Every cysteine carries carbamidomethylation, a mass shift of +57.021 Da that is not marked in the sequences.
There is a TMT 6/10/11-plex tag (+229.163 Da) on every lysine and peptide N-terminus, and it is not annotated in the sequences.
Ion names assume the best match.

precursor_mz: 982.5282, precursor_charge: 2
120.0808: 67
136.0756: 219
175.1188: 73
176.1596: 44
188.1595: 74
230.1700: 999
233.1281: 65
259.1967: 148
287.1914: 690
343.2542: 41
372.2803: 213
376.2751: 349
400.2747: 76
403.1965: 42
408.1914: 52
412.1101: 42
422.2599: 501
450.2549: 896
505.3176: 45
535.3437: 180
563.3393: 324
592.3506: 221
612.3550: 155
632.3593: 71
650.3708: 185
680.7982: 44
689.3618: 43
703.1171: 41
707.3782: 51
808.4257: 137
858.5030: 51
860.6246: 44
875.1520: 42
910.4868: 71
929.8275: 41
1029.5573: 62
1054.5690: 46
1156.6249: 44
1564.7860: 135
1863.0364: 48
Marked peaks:
y1 +K	376.2751
y2 +E	505.3176
y3 +S	592.3506
y4 +D	707.3782
y5 +T	808.4257
y7 +FV	1054.5690
b1 +G	287.1914
b2 +Y	450.2549
b3 +I	563.3393
b4 +S	650.3708
b6 +PY	910.4868
b8 +FV	1156.6249
y4-H2O	689.3618
b4-H2O	632.3593
a1	259.1967
a2	422.2599
a3	535.3437
internal PYF	408.1914
imm(F)	120.0808
imm(Y)	136.0756
cleaved tag	230.1700
Ranked matches:
- GYISPYFVTDSEK: firm
Formula: C86[13C]8H140N16[15N]2O27
Explained intensity: 80%
Backbone bonds with an ion: 10 of 12
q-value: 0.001
Measured neutral mass: 1963.042 Da
Order not shown by the fragments: P5-Y6, F7-V8

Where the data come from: Proteolysis: trypsin. Instrument: Q Exactive (fragmentation by HCD).